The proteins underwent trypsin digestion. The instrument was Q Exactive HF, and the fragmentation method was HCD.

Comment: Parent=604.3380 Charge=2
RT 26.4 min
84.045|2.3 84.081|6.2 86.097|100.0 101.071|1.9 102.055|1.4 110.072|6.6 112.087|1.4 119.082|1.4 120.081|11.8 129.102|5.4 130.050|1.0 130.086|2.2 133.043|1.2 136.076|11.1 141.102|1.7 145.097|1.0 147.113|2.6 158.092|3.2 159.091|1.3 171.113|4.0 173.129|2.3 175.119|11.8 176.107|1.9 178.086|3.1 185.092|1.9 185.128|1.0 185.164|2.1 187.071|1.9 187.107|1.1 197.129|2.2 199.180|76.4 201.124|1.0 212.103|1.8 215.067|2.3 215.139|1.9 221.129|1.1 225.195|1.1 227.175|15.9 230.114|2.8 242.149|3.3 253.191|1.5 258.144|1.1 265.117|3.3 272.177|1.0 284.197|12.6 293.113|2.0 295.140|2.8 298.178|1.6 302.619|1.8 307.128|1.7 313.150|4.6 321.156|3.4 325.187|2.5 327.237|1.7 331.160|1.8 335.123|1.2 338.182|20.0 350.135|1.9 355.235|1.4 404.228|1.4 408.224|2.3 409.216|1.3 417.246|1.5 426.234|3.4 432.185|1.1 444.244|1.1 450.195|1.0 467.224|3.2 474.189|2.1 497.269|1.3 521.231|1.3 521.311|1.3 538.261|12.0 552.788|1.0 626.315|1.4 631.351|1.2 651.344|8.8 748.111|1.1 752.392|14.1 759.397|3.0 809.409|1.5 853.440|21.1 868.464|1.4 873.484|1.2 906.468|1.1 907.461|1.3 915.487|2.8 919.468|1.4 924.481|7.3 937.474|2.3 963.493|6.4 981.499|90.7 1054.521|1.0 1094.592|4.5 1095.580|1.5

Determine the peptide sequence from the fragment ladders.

Given a precursor m/z of 604.3380 and a charge of 2+, the neutral mass equals 1206.661 Da.

The y series is read from the C-terminus and starts from water plus a proton (19.018):
y1 175.119: +156.101 = R
y2 338.182: +163.063 = Y
y3 467.224: +129.042 = E
y4 538.261: +71.037 = A
y5 651.344: +113.083 = L/I
y6 752.392: +101.048 = T
y7 853.440: +101.048 = T
y8 924.481: +71.041 = A
y9 981.499: +57.018 = G
y10 1094.592: +113.093 = L/I
From the last y ion to the intact peptide (MH+): 113.08 = L/I

Series: b; read from: N-terminus; start: a proton (1.007):
b2 227.175: +226.168 = maybe L/I + L/I
b3 284.197: +57.022 = G
b4 355.235: +71.038 = A

The match is the peptide LIGATTIAEYR. Its calculated mass is 1206.661 Da. The mass differences alone cannot distinguish L from I.

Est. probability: 99%
Peak annotations: 84.045: imm(E-H2O); 86.097: imm(L/I); 102.055: imm(E); 112.087: imm(R-NH3); 136.076: imm(Y); 158.092: y1-NH3; 171.113: internal IG; 175.119: y1; 185.128: internal IA; 197.129: internal TI-H2O; 199.180: a2; 212.103: internal GAT-H2O; 215.139: internal TI; 227.175: b2; 230.114: internal GAT; 242.149: internal IGA; 265.117: internal EY-CO; 284.197: b3; 293.113: internal EY; 321.156: y2-NH3; 327.237: a4; 331.160: internal GATT; 338.182: y2; 355.235: b4; 450.195: y3-NH3; 467.224: y3; 521.231: y4-NH3; 538.261: y4; 651.344: y5; 752.392: y6; 853.440: y7; 906.468: y8-H2O; 924.481: y8; 963.493: y9-H2O; 981.499: y9; 1094.592: y10